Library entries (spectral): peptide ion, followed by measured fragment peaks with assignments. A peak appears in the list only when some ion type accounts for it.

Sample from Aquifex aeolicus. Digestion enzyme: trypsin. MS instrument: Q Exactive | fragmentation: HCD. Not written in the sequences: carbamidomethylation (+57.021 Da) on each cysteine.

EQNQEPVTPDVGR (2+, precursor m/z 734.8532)
240.097 (16.3) <b2-18>;
258.109 (16.6) <b2>;
331.208 (18.9) <y3>;
354.141 (11.2) <b3-18>;
482.203 (10.9) <b4-18>;
543.292 (30.5) <y5>;
644.342 (10.5) <y6>;
840.457 (100.0) <y8>;
969.500 (8.8) <y9>
Confidence: high, 99%

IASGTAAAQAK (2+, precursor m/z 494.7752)
157.135 (54.5) <a2>;
185.129 (53.1) <b2>;
200.139 (7.8) <y2-18>;
218.150 (11.8) <y2>;
329.185 (8.4) <b4>;
393.708 (21.0) <y9-18^2>;
417.246 (24.8) <y4>;
429.229 (9.2) <y10-18^2>;
488.285 (23.4) <y5>;
559.324 (24.6) <y6>;
786.413 (8.7) <y9-18>;
804.423 (100.0) <y9>;
875.459 (39.6) <y10>
Confidence: high, 99%

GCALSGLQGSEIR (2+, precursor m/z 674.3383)
173.127 (3.1) <LS-28 internal>;
175.119 (13.5) <y1>;
185.129 (3.2) <AL internal>;
190.064 (8.3) <a2>;
201.123 (3.0) <LS internal>;
215.139 (7.2) <EI-28 internal>;
217.081 (2.7) <SE internal>;
218.059 (35.0) <b2>;
232.074 (4.1) <CA internal>;
240.134 (8.9) <LSG-18 internal>;
242.149 (6.3) <LQ internal>;
243.133 (5.0) <EI internal>;
258.144 (15.3) <LSG internal>;
272.161 (4.6) <ALS internal>;
288.201 (16.0) <y2>;
289.096 (67.9) <b3>;
299.171 (2.9) <GLQ internal>;
374.186 (6.1) <a4>;
402.182 (2.7) <b4>;
417.244 (9.7) <y3>;
489.209 (3.5) <b5>;
504.286 (2.9) <y4>;
546.237 (2.7) <b6>;
561.300 (33.8) <y5>;
641.311 (4.5) <b7-18>;
671.347 (3.3) <y6-18>;
672.339 (3.6) <y6-17>;
689.357 (26.7) <y6>;
802.444 (14.8) <y7>;
859.459 (61.4) <y8>;
928.487 (5.9) <y9-18>;
929.473 (3.5) <y9-17>;
946.493 (100.0) <y9>;
1059.577 (38.3) <y10>;
1130.615 (23.9) <y11>
Confidence: high, 99%